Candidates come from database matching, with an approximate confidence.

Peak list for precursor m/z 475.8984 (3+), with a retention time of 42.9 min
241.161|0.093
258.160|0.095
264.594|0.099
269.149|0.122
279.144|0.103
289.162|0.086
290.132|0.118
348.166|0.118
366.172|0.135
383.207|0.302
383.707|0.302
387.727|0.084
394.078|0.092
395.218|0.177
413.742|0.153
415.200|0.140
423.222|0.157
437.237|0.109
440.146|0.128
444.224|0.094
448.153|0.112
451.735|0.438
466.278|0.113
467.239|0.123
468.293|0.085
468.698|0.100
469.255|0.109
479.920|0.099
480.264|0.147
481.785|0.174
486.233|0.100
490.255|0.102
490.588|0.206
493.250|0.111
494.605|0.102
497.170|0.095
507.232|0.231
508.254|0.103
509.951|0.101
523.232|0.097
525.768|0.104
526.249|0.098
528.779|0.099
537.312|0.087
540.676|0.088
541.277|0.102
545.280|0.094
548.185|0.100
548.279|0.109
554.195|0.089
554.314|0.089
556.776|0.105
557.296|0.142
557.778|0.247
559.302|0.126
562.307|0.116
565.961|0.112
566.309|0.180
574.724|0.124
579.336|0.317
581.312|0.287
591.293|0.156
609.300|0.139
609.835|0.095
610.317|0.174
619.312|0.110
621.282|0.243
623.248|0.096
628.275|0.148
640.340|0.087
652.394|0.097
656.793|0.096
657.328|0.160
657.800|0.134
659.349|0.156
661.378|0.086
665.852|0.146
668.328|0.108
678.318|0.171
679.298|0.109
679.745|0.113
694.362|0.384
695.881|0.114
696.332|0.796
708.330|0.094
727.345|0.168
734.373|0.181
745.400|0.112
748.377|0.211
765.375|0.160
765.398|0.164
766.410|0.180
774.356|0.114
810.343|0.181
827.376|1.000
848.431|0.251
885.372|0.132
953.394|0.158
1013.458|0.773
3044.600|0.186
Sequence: LAEVWMDDYKR
P(correct): 99%
Not ruled out: n/a
Modifications: none
Chemical formula: C64H96N16O19S
Calculated monoisotopic mass: 1424.6758 Da
Mass error: -1.7 ppm
Explained intensity: 27%
Bonds covered: 7 of 10
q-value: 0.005
Observed mass: 1424.673 Da
Annotation: y3 at 466.278, y4 at 581.312, y5 at 696.332, y6 at 827.376, y7 at 1013.458, y7++ at 507.232, y9++ at 621.282, y10++ at 656.793, y5-H2O at 678.318, y5-NH3 at 679.298, y6-NH3 at 810.343, EVW internal at 415.200, AEVW internal at 486.233, WMDD internal at 548.185

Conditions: The sample was taken from Adineta vaga. Experimental condition: material: whole animal soluble protein extract. The proteins had been digested by trypsin. Recorded on timsTOF Pro.